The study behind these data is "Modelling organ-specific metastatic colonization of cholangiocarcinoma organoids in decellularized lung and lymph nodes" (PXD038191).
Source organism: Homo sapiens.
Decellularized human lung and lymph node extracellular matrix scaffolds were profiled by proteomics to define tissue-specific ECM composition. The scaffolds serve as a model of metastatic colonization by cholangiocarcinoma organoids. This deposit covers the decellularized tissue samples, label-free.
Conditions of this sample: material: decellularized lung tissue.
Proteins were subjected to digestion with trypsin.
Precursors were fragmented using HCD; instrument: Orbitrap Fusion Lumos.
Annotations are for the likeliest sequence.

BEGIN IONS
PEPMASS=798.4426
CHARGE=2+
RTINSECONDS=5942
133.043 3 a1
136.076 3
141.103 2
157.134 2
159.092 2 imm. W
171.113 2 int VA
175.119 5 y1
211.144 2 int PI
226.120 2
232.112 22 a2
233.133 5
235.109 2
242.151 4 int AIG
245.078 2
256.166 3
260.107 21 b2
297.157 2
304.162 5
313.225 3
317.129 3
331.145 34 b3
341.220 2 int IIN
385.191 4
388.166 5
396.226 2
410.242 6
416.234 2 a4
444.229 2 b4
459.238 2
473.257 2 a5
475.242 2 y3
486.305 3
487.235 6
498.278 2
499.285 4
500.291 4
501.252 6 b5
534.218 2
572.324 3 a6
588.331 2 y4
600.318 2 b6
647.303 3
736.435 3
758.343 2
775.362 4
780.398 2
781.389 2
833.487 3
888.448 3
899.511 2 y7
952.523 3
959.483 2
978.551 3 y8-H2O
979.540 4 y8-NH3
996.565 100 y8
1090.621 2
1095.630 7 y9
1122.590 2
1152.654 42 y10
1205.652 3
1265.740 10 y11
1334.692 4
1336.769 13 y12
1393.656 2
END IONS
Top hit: C[+57.0215]VAIGVPTPIINWR
Confidence: confident, 99%
Modified residues: carbamidomethylation on C1
Chemical formula: C73H118N20O18S
Calculated monoisotopic mass: 1594.8654 Da
Precursor mass error: +3.3 ppm
Bonds covered: 9 of 13
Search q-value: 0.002
Protein: Basement membrane-specific heparan sulfate proteoglycan core protein (HSPG2, P98160)
Taxon: Homo sapiens
Cleavage: one end was not made by the enzyme
Order not shown by the fragments: C1-V2, T8-I10, N12-W13